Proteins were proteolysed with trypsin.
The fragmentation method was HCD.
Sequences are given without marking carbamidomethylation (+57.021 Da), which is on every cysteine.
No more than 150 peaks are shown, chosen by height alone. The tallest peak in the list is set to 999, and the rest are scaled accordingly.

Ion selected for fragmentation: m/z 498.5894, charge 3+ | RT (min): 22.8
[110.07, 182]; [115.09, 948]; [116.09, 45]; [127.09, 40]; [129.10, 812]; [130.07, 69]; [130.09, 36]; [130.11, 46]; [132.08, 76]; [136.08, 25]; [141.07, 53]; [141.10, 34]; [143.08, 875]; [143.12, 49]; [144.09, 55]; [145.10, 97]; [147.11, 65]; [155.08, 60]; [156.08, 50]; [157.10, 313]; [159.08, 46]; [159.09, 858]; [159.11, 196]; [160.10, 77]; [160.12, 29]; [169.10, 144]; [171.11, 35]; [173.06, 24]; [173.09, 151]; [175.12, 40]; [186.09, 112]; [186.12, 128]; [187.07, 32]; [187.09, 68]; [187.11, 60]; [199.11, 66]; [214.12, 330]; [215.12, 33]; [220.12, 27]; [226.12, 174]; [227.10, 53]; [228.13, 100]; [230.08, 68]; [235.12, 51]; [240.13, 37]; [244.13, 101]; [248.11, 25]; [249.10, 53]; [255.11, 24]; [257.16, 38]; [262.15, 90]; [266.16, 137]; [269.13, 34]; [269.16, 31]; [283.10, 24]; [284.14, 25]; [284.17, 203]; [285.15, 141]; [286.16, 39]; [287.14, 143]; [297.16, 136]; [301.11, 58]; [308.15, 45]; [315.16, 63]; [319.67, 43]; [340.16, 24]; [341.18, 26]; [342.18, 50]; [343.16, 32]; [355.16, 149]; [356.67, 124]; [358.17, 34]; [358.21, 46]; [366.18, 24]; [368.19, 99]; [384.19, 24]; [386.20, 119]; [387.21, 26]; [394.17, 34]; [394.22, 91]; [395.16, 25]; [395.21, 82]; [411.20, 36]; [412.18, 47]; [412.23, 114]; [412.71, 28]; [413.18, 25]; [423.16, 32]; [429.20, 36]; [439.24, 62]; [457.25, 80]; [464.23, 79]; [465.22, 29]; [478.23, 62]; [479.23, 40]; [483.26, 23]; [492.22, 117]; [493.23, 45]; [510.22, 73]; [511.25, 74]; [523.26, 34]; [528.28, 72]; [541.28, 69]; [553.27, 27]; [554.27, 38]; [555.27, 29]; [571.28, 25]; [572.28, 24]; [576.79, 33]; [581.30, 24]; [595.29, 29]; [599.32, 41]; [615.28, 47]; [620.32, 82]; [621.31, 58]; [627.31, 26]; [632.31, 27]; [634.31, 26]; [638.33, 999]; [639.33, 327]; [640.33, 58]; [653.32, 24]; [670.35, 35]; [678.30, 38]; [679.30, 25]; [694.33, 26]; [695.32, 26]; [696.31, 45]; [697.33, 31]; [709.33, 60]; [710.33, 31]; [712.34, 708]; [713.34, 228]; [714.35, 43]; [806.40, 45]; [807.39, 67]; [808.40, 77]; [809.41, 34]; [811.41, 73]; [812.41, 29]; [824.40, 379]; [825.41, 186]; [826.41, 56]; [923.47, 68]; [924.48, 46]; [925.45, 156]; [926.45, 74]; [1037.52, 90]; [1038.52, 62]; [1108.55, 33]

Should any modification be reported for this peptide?
None.

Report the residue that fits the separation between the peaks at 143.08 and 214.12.
The distance between the peaks is 71.04, which fits the residue mass of alanine (A), 71.04.

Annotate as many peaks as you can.
147.11 = y1 +K, 284.17 = y2 +H, 412.23 = y3 +Q, 541.28 = y4 +E, 638.33 = y5 +P, 319.67 = y5(2+), 824.40 = y6 +W, 412.71 = y6(2+), 923.47 = y7 +V, 1037.52 = y8 +N, 1108.55 = y9 +A, 143.08 = b2 +AA, 214.12 = b3 +A, 285.15 = b4 +A, 386.20 = b5 +T, 457.25 = b6 +A, 571.28 = b7 +N, 670.35 = b8 +V, 129.10 = y1-18, 130.09 = y1-17, 266.16 = y2-18, 394.22 = y3-18, 395.21 = y3-17, 523.26 = y4-18, 620.32 = y5-18, 806.40 = y6-18, 807.39 = y6-17, 632.31 = y11-17(2+), 368.19 = b5-18, 439.24 = b6-18, 553.27 = b7-18, 653.32 = b8-17, 115.09 = a2, 186.12 = a3, 257.16 = a4, 358.21 = a5, 145.10 = AT-28 internal, 155.08 = AT-18 internal, 173.09 = AT internal, 186.09 = AN internal, 199.11 = PE-28 internal, 226.12 = AAT-18 internal, 227.10 = PE internal, 244.13 = AAT internal, 269.13 = TAN-18 internal, 286.16 = VW internal, 287.14 = TAN internal, 315.16 = AAAT internal, 355.16 = PEQ internal, 358.17 = ATAN internal, 395.16 = EQH internal, 413.18 = WPE internal, 492.22 = PEQH internal, 110.07 = imm. H, 159.09 = imm. W, 116.09 = a2 M+1, 130.11 = y1-18 M+1, 144.09 = b2 M+1, 160.10 = imm. W M+1, 215.12 = b3 M+1, 387.21 = b5 M+1, 493.23 = PEQH internal M+1, 639.33 = y5 M+1, 640.33 = y5 M+2, 825.41 = y6 M+1, 826.41 = y6 M+2, 924.48 = y7 M+1, 1038.52 = y8 M+1

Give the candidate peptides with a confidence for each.
* AAAATANVWPEQHK, 99%
Likely also present: GVADGGINVPHSESR/3 at m/z 498.92, with 157.10 = b2, 175.12 = y1, 228.13 = b3, 262.15 = y2, 343.16 = b4, 478.23 = y4, 615.28 = y5, 712.34 = y6, 811.41 = y7, 925.45 = y8